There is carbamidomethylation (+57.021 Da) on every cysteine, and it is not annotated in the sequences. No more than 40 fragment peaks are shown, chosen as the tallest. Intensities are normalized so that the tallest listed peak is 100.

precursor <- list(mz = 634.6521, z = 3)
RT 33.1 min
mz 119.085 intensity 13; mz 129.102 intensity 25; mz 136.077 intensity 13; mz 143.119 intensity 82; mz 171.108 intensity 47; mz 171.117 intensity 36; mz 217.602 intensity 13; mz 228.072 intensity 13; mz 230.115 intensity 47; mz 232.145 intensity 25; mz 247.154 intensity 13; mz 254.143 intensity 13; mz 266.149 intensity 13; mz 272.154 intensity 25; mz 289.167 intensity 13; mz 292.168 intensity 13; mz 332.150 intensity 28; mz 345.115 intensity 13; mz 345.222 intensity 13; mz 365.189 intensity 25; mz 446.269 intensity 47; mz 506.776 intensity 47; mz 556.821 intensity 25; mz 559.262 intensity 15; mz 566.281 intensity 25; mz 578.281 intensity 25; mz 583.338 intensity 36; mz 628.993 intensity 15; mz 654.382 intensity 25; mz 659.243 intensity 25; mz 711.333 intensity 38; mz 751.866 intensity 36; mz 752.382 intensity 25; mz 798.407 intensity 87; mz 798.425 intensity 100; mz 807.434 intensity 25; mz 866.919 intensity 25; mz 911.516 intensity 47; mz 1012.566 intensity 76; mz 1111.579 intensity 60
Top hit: GLTQDEM[Oxidation]VTLSGAHTIGR
Probability correct: 0.99
Chemical formula: C78H132N24O29S; Error: +1.7 ppm; Intensity explained: 58%; Bond coverage: 12 of 17; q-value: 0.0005
Peaks accounted for: a2 at 143.119, b2 at 171.117, int. TQ at 230.115, y2 at 232.145, b3-H2O at 254.143, b3 at 272.154, y5^2 at 292.168, y3 at 345.222, y4 at 446.269, y10^2 at 506.776, y5 at 583.338, parent-NH3^3 at 628.993, y6 at 654.382, y14^2 at 751.866, y8 at 798.425, y9 at 911.516, y10 at 1012.566, y11 at 1111.579

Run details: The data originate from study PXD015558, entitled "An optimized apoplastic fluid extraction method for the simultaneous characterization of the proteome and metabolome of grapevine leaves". Source organism: Vitis vinifera. Sample conditions: material: leaf apoplastic fluid; extract: apoplastic proteins, methanol/ammonium acetate precipitated, in-gel trypsin digest. Digestion: trypsin. MS instrument: TripleTOF 6600.